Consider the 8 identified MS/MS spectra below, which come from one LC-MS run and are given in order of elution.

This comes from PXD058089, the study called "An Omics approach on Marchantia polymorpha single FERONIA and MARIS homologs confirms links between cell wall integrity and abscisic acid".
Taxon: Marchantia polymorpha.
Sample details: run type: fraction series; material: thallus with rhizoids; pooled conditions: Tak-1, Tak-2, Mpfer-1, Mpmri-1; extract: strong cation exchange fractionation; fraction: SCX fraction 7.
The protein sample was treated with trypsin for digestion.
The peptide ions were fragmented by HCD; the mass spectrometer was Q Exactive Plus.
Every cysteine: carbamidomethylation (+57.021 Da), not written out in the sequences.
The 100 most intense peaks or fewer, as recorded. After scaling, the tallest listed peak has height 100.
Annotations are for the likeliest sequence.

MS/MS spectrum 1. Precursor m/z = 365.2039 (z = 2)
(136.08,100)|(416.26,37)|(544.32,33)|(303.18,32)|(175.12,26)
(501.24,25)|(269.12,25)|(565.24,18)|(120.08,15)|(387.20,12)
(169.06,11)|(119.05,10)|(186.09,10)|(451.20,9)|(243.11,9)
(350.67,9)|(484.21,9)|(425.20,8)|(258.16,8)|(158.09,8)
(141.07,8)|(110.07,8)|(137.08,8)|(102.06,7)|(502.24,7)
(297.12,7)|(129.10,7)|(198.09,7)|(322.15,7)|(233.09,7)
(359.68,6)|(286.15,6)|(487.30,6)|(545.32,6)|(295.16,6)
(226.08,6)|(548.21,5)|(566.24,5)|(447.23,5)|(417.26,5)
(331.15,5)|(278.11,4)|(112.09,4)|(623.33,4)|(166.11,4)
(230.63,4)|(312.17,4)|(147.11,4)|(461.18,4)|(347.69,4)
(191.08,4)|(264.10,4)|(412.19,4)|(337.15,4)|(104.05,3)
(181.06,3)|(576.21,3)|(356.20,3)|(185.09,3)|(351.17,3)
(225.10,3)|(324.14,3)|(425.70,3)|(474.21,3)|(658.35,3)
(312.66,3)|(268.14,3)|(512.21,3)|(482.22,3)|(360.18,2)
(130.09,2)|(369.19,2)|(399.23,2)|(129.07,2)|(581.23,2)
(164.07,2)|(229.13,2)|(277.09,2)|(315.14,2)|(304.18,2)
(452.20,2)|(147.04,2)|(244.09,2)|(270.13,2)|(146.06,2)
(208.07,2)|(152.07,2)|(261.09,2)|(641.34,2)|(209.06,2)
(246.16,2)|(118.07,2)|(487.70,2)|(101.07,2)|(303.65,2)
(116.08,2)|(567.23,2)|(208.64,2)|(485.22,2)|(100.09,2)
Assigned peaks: 175.12 y1, 246.16 y2, 303.18 y3, 416.26 y4, 208.64 y4^2, 487.30 y5, 544.32 y6, 186.09 b2, 243.11 b3, 229.13 y2-NH3, 286.15 y3-NH3, 399.23 y4-NH3, 641.34 y7-NH3, 169.06 b2-NH3, 225.10 b3-H2O, 226.08 b3-NH3, 297.12 b4-NH3, 158.09 a2, 356.20 parent-H2O^2, 112.09 imm(R-NH3), 304.18 y3 M+1, 417.26 y4 M+1, 545.32 y6 M+1
Leading candidate: ANGALGAR
Confidence in the match: almost certain
Modifications: none
Formula: C29H52N12O10
Explained intensity: 32%
Cleavages seen: 6 of 7

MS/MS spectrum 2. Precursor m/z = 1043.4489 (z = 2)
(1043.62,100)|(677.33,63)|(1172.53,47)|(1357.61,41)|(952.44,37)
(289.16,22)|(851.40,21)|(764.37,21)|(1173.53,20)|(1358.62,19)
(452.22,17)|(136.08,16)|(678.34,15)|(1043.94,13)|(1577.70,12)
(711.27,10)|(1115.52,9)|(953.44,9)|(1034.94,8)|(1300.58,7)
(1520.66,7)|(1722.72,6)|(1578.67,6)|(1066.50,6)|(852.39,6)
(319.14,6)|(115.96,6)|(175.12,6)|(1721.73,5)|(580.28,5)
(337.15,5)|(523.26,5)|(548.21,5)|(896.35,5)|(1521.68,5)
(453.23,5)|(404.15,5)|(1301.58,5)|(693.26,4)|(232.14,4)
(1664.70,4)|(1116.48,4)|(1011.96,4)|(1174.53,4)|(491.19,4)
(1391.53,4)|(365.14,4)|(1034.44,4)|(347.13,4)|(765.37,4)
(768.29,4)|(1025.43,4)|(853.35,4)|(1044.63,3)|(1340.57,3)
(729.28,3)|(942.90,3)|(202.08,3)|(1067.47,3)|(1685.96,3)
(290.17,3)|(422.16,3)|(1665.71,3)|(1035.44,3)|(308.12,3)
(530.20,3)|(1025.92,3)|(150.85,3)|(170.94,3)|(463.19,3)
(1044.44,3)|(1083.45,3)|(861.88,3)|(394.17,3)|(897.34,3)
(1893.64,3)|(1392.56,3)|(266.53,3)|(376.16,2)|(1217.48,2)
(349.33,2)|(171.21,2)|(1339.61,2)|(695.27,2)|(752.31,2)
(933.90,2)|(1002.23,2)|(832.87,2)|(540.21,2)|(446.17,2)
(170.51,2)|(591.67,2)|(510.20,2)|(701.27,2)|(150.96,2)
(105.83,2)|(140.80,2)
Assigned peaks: 175.12 y1, 232.14 y2, 289.16 y3, 452.22 y4, 523.26 y5, 580.28 y6, 677.33 y7, 764.37 y8, 851.40 y9, 952.44 y10, 1115.52 y11, 1172.53 y12, 1300.58 y13, 1357.61 y14, 1520.66 y15, 1577.70 y16, 1664.70 y17, 832.87 y17^2, 1721.73 y18, 942.90 y19^2, 202.08 b3, 365.14 b4, 422.16 b5, 729.28 b8, 1339.61 y14-H2O, 1340.57 y14-NH3, 933.90 y19-H2O^2, 347.13 b4-H2O, 404.15 b5-H2O, 491.19 b6-H2O, 548.21 b7-H2O, 711.27 b8-H2O, 768.29 b9-H2O, 896.35 b10-H2O, 1217.48 b13-H2O, 1391.53 b15-H2O, 337.15 a4, 394.17 a5, 1034.44 parent-H2O^2, 1034.94 parent-NH3^2, 308.12 int(GSY), 136.08 imm(Y), 290.17 y3 M+1, 453.23 y4 M+1, 678.34 y7 M+1, 765.37 y8 M+1, 897.34 b10-H2O M+1, 953.44 y10 M+1, 1035.44 parent-NH3^2 M+1, 1173.53 y12 M+1, 1174.53 y12 M+2, 1301.58 y13 M+1, 1358.62 y14 M+1, 1665.71 y17 M+1, 1722.72 y18 M+1
Leading candidate: GGSYGSGYGQGYTSSPGAYGGR
Confidence in the match: almost certain
Modifications: none
Formula: C89H124N26O33
Explained intensity: 69%
Cleavages seen: 19 of 21

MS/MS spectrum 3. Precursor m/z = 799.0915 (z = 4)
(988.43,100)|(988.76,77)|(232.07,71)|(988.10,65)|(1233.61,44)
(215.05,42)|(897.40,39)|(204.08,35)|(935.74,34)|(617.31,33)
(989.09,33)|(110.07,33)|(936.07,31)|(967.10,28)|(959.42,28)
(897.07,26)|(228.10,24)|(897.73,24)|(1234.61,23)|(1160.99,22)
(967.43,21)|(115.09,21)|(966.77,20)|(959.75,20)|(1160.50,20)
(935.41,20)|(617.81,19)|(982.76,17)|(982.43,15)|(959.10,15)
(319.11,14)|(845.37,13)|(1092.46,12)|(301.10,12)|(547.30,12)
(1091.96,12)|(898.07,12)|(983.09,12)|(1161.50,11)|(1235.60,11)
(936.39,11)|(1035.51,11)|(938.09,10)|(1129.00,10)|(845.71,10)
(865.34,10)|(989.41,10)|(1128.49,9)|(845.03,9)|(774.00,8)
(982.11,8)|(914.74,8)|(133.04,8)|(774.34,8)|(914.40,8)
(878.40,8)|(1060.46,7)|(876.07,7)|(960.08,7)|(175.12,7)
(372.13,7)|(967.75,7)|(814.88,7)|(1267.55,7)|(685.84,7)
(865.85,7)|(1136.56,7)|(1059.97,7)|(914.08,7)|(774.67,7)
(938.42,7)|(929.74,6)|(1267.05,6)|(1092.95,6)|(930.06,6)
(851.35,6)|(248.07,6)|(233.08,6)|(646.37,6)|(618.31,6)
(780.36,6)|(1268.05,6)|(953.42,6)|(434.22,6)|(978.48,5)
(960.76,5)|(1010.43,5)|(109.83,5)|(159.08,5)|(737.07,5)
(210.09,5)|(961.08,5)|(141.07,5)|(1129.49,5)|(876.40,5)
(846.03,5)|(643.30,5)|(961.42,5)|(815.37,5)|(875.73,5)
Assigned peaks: 175.12 y1, 434.22 y3, 547.30 y4, 646.37 y5, 978.48 y8, 1035.51 y9, 1136.56 y10, 1233.61 y11, 617.31 y11^2, 685.84 y12^2, 814.88 y14^2, 1010.43 y17^2, 1091.96 y18^2, 1160.50 y19^2, 774.00 y19^3, 1267.05 y21^2, 845.03 y21^3, 897.07 y23^3, 935.41 y24^3, 959.10 y25^3, 988.10 y26^3, 232.07 b2, 319.11 b3, 1059.97 y18-CH4SO^2, 1128.49 y19-CH4SO^2, 301.10 b3-H2O, 372.13 b4-H2O, 204.08 a2, 141.07 int(SA-H2O), 159.08 int(SA), 248.07 int(CS), 110.07 imm(H), 133.04 imm(C(cam)), 233.08 b2 M+1, 617.81 y11^2 M+1, 618.31 y11^2 M+2, 774.34 y19^3 M+1, 774.67 y19^3 M+2, 845.37 y21^3 M+1, 845.71 y21^3 M+2, 897.40 y23^3 M+1, 897.73 y23^3 M+2, 898.07 y23^3 M+3, 935.74 y24^3 M+1, 936.07 y24^3 M+2, 988.43 y26^3 M+1, 988.76 y26^3 M+2, 989.09 y26^3 M+3, 1060.46 y18-CH4SO^2 M+1, 1092.46 y18^2 M+1, 1092.95 y18^2 M+2, 1129.00 y19-CH4SO^2 M+1, 1160.99 y19^2 M+1, 1161.50 y19^2 M+2, 1234.61 y11 M+1, 1267.55 y21^2 M+1, 1268.05 y21^2 M+2
Leading candidate: ACSADGVNVHYM(+15.99)EDEEHPTGTCAVLVCR
Confidence in the match: almost certain
Modifications: oxidation on M12
Formula: C129H201N39O48S4
Explained intensity: 70%
Cleavages seen: 18 of 27

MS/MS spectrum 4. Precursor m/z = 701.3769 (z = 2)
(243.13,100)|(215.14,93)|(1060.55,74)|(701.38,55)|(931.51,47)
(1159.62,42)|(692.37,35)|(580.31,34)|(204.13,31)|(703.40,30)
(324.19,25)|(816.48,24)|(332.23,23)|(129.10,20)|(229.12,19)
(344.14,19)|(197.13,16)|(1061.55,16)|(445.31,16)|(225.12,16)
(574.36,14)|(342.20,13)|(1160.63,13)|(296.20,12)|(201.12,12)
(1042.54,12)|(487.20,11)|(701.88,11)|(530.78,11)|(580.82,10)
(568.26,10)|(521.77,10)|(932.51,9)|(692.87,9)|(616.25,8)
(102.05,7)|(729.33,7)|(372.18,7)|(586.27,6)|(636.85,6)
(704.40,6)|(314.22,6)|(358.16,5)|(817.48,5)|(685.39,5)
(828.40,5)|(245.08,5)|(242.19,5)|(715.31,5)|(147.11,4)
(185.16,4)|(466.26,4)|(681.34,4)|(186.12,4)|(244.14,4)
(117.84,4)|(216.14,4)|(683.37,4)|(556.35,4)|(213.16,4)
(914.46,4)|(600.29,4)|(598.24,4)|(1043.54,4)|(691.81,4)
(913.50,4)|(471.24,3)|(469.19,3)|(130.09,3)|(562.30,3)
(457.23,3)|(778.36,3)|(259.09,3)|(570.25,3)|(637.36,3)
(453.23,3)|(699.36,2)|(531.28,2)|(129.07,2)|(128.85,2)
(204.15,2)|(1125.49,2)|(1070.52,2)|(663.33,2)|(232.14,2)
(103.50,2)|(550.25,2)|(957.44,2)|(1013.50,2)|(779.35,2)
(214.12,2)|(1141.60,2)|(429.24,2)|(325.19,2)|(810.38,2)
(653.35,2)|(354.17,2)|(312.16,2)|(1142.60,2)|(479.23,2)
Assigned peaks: 147.11 y1, 204.13 y2, 332.23 y3, 445.31 y4, 574.36 y5, 703.40 y6, 816.48 y7, 931.51 y8, 466.26 y8^2, 1060.55 y9, 530.78 y9^2, 1159.62 y10, 580.31 y10^2, 636.85 y11^2, 243.13 b2, 342.20 b3, 471.24 b4, 586.27 b5, 699.36 b6, 828.40 b7, 957.44 b8, 1070.52 b9, 129.10 y1-H2O, 130.09 y1-NH3, 186.12 y2-H2O, 314.22 y3-H2O, 556.35 y5-H2O, 685.39 y6-H2O, 913.50 y8-H2O, 1042.54 y9-H2O, 521.77 y9-H2O^2, 1141.60 y10-H2O, 225.12 b2-H2O, 324.19 b3-H2O, 453.23 b4-H2O, 568.26 b5-H2O, 681.34 b6-H2O, 102.05 a1, 215.14 a2, 692.37 parent-H2O^2, 185.16 int(LV-CO), 201.12 int(VE-CO), 213.16 int(LV), 229.12 int(VE), 242.19 int(LK), 245.08 int(ED), 259.09 int(EE), 344.14 int(VED), 354.17 int(IEE-H2O), 358.16 int(EDI), 372.18 int(IEE), 457.23 int(LVED), 487.20 int(EDIE), 216.14 a2 M+1, 244.14 b2 M+1, 325.19 b3-H2O M+1, 531.28 y9^2 M+1, 580.82 y10^2 M+1, 637.36 y11^2 M+1, 692.87 parent-H2O^2 M+1, 704.40 y6 M+1, 817.48 y7 M+1, 932.51 y8 M+1, 1043.54 y9-H2O M+1, 1061.55 y9 M+1, 1142.60 y10-H2O M+1, 1160.63 y10 M+1
Leading candidate: ELVEDIEELKGK
Confidence in the match: almost certain
Modifications: none
Formula: C61H104N14O23
Explained intensity: 84%
Cleavages seen: 11 of 11

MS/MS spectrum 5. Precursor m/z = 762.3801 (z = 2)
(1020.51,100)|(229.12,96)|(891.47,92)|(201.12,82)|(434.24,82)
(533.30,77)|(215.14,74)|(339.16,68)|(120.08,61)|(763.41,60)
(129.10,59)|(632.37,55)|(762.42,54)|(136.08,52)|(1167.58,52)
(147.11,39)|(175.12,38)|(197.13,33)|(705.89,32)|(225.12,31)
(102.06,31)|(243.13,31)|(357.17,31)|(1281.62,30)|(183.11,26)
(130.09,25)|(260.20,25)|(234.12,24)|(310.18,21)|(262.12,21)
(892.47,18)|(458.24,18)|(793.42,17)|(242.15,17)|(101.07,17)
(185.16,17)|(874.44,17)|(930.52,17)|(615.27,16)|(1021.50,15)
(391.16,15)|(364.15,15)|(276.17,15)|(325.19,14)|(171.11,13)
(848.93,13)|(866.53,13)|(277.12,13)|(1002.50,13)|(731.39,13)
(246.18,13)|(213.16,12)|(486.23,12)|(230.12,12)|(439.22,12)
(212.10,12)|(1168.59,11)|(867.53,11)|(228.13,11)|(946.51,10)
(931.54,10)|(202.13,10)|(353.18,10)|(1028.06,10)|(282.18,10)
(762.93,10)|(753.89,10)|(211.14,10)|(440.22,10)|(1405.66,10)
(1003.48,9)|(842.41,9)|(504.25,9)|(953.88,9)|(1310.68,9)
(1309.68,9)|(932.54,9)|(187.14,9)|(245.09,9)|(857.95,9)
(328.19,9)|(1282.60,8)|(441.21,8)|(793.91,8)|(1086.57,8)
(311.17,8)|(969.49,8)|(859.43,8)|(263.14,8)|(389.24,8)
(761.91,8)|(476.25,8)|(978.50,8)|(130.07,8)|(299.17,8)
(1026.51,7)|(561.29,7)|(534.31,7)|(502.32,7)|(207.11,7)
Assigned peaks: 175.12 y1, 276.17 y2, 434.24 y4, 533.30 y5, 632.37 y6, 891.47 y8, 1020.51 y9, 1167.58 y10, 1281.62 y11, 243.13 b2, 357.17 b3, 504.25 b4, 874.44 y8-NH3, 1002.50 y9-H2O, 1003.48 y9-NH3, 225.12 b2-H2O, 339.16 b3-H2O, 486.23 b4-H2O, 615.27 b5-H2O, 102.06 a1, 215.14 a2, 476.25 a4, 228.13 int(LN), 234.12 int(NF-CO), 262.12 int(NF), 277.12 int(FE), 391.16 int(NFE), 458.24 int(QMVV), 101.07 imm(Q), 120.08 imm(F), 534.31 y5 M+1, 892.47 y8 M+1, 1168.59 y10 M+1
Leading candidate: ELNFEQMVVGTTR
Confidence in the match: almost certain
Modifications: none
Formula: C65H106N18O22S
Explained intensity: 49%
Cleavages seen: 9 of 12

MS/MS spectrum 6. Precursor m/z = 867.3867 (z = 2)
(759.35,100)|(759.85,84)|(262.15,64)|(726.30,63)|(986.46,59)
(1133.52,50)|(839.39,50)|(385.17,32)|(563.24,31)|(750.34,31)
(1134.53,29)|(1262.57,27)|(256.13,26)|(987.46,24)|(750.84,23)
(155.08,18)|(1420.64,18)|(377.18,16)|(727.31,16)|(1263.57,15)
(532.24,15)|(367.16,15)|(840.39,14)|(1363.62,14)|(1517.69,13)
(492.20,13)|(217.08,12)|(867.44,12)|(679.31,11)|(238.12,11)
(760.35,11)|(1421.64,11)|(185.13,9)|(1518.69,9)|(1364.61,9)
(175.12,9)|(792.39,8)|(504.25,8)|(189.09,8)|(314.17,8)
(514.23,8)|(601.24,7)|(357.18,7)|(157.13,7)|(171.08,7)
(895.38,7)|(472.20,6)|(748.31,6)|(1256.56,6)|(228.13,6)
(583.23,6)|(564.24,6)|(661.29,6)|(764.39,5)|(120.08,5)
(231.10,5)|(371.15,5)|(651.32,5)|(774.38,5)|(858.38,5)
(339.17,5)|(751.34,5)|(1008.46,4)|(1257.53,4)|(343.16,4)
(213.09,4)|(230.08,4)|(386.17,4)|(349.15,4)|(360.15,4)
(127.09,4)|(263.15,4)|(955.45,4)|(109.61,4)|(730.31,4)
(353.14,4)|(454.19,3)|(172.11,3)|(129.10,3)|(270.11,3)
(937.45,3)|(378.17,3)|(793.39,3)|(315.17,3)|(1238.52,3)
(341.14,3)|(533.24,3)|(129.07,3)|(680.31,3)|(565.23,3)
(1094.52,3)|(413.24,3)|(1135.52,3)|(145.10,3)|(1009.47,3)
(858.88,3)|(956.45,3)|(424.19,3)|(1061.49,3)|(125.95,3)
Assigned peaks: 175.12 y1, 262.15 y2, 377.18 y3, 492.20 y4, 563.24 y5, 726.30 y6, 839.39 y7, 986.46 y8, 1133.52 y9, 1262.57 y10, 1363.62 y11, 1420.64 y12, 1517.69 y13, 759.35 y13^2, 217.08 b2, 371.15 b4, 472.20 b5, 601.24 b6, 748.31 b7, 895.38 b8, 1008.46 b9, 360.15 y3-NH3, 750.34 y13-H2O^2, 353.14 b4-H2O, 454.19 b5-H2O, 583.23 b6-H2O, 730.31 b7-H2O, 189.09 a2, 343.16 a4, 858.38 parent-H2O^2, 127.09 int(PG-CO), 155.08 int(PG), 213.09 int(DP), 231.10 int(TE), 238.12 int(PGT-H2O), 256.13 int(PGT), 270.11 int(DPG), 385.17 int(PGTE), 424.19 int(EFF), 532.24 int(PGTEF), 679.31 int(PGTEFF), 120.08 imm(F), 263.15 y2 M+1, 386.17 int(PGTE) M+1, 533.24 int(PGTEF) M+1, 564.24 y5 M+1, 680.31 int(PGTEFF) M+1, 727.31 y6 M+1, 750.84 y13-H2O^2 M+1, 751.34 y13-H2O^2 M+2, 759.85 y13^2 M+1, 760.35 y13^2 M+2, 840.39 y7 M+1, 858.88 parent-H2O^2 M+1, 987.46 y8 M+1, 1009.47 b9 M+1, 1134.53 y9 M+1, 1263.57 y10 M+1, 1364.61 y11 M+1, 1421.64 y12 M+1, 1518.69 y13 M+1
Leading candidate: TDPGTEFFLYADDSR
Confidence in the match: almost certain
Modifications: none
Formula: C77H108N18O28
Explained intensity: 84%
Cleavages seen: 13 of 14

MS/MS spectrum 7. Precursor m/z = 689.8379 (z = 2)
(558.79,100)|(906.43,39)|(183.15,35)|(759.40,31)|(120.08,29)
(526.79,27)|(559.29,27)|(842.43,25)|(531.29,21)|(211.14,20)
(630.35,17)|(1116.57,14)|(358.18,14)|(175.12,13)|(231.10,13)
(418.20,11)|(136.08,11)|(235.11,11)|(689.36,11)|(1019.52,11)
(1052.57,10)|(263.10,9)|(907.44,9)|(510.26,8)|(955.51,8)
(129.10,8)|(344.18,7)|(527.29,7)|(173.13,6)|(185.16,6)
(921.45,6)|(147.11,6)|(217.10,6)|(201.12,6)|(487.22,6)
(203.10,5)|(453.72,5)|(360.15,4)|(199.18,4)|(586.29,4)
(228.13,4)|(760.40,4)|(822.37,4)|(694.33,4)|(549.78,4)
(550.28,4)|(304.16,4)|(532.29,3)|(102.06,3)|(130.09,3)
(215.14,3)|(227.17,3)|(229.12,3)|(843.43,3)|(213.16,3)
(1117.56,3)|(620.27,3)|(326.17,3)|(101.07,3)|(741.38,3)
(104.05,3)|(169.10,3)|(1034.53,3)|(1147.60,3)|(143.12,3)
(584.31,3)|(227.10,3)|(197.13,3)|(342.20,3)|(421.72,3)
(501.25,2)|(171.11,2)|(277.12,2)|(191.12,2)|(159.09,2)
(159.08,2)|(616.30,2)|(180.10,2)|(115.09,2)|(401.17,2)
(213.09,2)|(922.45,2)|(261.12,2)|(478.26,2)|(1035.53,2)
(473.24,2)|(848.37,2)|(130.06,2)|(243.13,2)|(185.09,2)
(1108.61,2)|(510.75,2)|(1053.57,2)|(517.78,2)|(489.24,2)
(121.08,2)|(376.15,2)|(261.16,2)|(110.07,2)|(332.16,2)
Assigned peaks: 175.12 y1, 304.16 y2, 418.20 y3, 531.29 y4, 630.35 y5, 759.40 y6, 906.43 y7, 453.72 y7^2, 1019.52 y8, 510.26 y8^2, 1116.57 y9, 558.79 y9^2, 616.30 y10^2, 263.10 b2, 360.15 b3, 473.24 b4, 620.27 b5, 741.38 y6-H2O, 842.43 y7-CH4SO, 421.72 y7-CH4SO^2, 955.51 y8-CH4SO, 478.26 y8-CH4SO^2, 501.25 y8-H2O^2, 1052.57 y9-CH4SO, 526.79 y9-CH4SO^2, 549.78 y9-H2O^2, 550.28 y9-NH3^2, 235.11 a2, 332.16 a3, 183.15 int(PL-CO), 185.09 int(DP-CO), 185.16 int(VL-CO), 201.12 int(EV-CO), 211.14 int(PL), 213.09 int(DP), 213.16 int(VL), 228.13 int(LN), 229.12 int(EV), 261.12 int(LM(+15.99)), 326.17 int(DPL), 342.20 int(EVL), 358.18 int(PLM(+15.99)), 376.15 int(M(+15.99)EV), 487.22 int(PLM(+15.99)E), 586.29 int(PLM(+15.99)EV), 102.06 imm(E), 104.05 imm(M), 120.08 imm(F), 121.08 imm(F) M+1, 527.29 y9-CH4SO^2 M+1, 532.29 y4 M+1, 559.29 y9^2 M+1, 760.40 y6 M+1, 843.43 y7-CH4SO M+1, 907.44 y7 M+1, 1053.57 y9-CH4SO M+1
Leading candidate: FDPLM(+15.99)EVLNER
Confidence in the match: almost certain
Modifications: oxidation on M5
Formula: C60H95N15O20S
Explained intensity: 78%
Cleavages seen: 10 of 10

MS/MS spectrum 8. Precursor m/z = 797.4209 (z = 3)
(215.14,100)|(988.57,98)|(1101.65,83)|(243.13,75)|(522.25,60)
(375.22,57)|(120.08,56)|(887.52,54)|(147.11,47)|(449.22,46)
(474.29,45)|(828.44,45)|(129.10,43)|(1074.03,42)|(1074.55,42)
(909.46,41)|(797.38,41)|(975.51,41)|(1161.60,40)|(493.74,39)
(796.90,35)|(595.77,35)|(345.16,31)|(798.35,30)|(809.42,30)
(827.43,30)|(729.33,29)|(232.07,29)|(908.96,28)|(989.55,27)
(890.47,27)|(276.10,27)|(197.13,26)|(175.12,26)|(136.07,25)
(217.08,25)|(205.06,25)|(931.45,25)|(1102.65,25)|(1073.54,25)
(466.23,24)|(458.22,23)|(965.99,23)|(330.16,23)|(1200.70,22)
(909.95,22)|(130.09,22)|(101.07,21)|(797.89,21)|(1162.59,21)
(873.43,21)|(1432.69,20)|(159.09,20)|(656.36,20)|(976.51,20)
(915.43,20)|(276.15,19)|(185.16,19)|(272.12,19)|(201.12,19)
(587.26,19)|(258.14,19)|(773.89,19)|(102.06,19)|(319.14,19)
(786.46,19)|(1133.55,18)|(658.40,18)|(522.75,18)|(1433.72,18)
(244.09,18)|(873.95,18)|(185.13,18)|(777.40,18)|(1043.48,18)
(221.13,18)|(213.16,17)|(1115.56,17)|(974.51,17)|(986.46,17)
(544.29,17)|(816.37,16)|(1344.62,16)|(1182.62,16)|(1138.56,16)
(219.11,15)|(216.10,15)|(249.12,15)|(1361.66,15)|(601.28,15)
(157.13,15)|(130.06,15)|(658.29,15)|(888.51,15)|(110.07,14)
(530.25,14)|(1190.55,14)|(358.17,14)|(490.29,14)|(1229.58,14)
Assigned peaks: 147.11 y1, 276.15 y2, 375.22 y3, 474.29 y4, 658.40 y6, 786.46 y7, 887.52 y8, 988.57 y9, 1101.65 y10, 1200.70 y11, 232.07 b2, 345.16 b3, 587.26 b5, 658.29 b6, 729.33 b7, 816.37 b8, 915.43 b9, 986.46 b10, 1043.48 b11, 1190.55 b12, 129.10 y1-H2O, 130.09 y1-NH3, 258.14 y2-H2O, 276.10 int(AGM(+15.99)), 101.07 imm(Q), 102.06 imm(E)
Leading candidate: CALQNAASVAGM(+15.99)VLTTQAIVVEK
Confidence in the match: almost certain
Modifications: oxidation on M12
Formula: C101H176N28O34S2
Explained intensity: 30%
Cleavages seen: 19 of 22